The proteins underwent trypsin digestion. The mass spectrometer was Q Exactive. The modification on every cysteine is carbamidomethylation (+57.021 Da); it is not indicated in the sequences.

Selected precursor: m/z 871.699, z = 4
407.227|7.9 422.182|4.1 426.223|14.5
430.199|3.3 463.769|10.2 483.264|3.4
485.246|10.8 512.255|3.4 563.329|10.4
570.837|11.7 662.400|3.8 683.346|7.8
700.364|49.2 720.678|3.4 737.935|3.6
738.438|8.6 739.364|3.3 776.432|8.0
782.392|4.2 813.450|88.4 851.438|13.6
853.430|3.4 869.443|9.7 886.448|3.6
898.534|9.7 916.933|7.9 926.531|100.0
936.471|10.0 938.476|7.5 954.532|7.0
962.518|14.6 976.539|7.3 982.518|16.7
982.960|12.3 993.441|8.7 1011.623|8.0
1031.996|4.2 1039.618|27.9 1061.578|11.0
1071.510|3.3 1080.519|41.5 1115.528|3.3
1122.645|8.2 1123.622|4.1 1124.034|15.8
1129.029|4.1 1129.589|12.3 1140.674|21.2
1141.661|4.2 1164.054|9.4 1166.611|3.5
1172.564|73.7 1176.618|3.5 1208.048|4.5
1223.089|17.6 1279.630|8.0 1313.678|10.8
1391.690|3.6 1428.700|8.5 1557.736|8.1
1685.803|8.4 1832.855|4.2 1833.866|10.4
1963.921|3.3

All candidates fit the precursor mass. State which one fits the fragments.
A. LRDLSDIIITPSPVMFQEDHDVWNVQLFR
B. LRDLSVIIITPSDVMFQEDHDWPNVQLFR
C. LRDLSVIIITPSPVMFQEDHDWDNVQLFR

LRDLSDIIITPSPVMFQEDHDVWNVQLFR (A). Matched b and y ions: 29 for A, 3 for B and 3 for C.

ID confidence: confident, 99%
Peak annotations:
926.53,b8
813.45,b7
1172.56,y19++
700.36,b6
1080.52,y17++
1039.62,b9
1140.67,b10
1223.09,y20++
1124.03,y18++
962.52,y7
570.84,b10++
1061.58,y8
1313.68,y10
563.33,y4
463.77,b8++
898.53,a8
1164.05,y19-NH3++
1428.70,y11
1685.80,y13
1122.65,b10-H2O
1557.74,y12
1011.62,a9
1279.63,y21++
776.43,y6
407.23,b7++
916.93,y14++
683.35,b6-NH3
1832.86,y14
1032.00,y16++
1123.62,b10-NH3
662.40,y5
1176.62,y9
853.43,y21+++
512.26,int PSPVM
720.68,y17+++
1963.92,y15
1115.53,y18-NH3++
1071.51,y17-H2O++